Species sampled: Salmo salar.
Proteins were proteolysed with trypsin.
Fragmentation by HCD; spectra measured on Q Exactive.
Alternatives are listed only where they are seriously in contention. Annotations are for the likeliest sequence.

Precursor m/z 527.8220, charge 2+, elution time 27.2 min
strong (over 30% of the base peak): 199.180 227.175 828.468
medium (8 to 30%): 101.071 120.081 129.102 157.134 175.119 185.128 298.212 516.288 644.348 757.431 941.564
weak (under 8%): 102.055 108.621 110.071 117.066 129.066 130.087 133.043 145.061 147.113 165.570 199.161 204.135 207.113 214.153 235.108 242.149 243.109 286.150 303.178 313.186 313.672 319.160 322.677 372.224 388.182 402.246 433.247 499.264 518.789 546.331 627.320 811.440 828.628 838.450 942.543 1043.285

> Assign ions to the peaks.
101.071	Q immonium
157.134	internal IA-CO
175.119	y1
185.128	internal IA
199.180	a2
214.153	internal LQ-CO
227.175	b2
242.149	internal LQ
243.109	internal QN
286.150	y2-NH3
298.212	b3
303.178	y2
313.186	internal ALQ
322.677	y5(2+)
402.246	y3
499.264	y4-NH3
516.288	y4
627.320	y5-NH3
644.348	y5
757.431	y6
811.440	y7-NH3
828.468	y7

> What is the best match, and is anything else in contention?
IIALQNVQR
Confidence: very strong, 99%
Runners-up: none close

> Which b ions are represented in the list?
b2 and b3.

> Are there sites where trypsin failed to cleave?
Zero.